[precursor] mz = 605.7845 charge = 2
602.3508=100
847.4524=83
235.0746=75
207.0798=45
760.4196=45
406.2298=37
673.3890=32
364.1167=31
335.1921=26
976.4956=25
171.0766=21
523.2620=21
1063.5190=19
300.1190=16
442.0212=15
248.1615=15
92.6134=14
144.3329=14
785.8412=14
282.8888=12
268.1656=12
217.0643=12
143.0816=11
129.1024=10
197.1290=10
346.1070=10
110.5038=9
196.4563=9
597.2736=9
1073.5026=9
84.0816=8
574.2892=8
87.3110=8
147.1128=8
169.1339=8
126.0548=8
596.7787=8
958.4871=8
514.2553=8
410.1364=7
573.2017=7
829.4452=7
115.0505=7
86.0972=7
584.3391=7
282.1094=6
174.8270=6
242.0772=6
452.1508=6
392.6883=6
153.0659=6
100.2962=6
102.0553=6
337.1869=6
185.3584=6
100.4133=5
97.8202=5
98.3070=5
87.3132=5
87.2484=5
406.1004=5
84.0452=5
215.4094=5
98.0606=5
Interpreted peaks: 147.11 -> y1, 248.16 -> y2, 335.19 -> y3, 406.23 -> y4, 602.35 -> y6, 673.39 -> y7, 760.42 -> y8, 847.45 -> y9, 976.50 -> y10, 1063.52 -> y11, 235.07 -> b2, 364.12 -> b3, 129.10 -> y1-H2O, 584.34 -> y6-H2O, 829.45 -> y9-H2O, 958.49 -> y10-H2O, 523.26 -> y11-H2O++, 171.08 -> b2-CH4SO, 217.06 -> b2-H2O, 300.12 -> b3-CH4SO, 346.11 -> b3-H2O, 207.08 -> a2, 596.78 -> precursor-H2O++, 597.27 -> precursor-NH3++, 169.13 -> internal PV-CO, 197.13 -> internal PV, 268.17 -> internal APV, 84.05 -> imm(E-H2O), 84.08 -> imm(K-NH3), 102.06 -> imm(E)
Putative IDs:
- M[Oxidation]SESSAPVASTK [0.99]
PTMs: oxidation on M1
Molecular formula: C48H83N13O21S
Calculated mass: 1209.5547 Da
Bonds covered: 10 of 11
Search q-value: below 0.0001
Neutral mass: 1209.554 Da
Residues whose order the peaks leave open: P7-V8

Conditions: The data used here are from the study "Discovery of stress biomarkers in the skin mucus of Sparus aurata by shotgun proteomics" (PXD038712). Species of origin: Sparus aurata. Conditions of this sample: material: skin mucus; treatment: repeated net-handling. Peptides were produced with trypsin as the protease. MS/MS acquired on Q Exactive.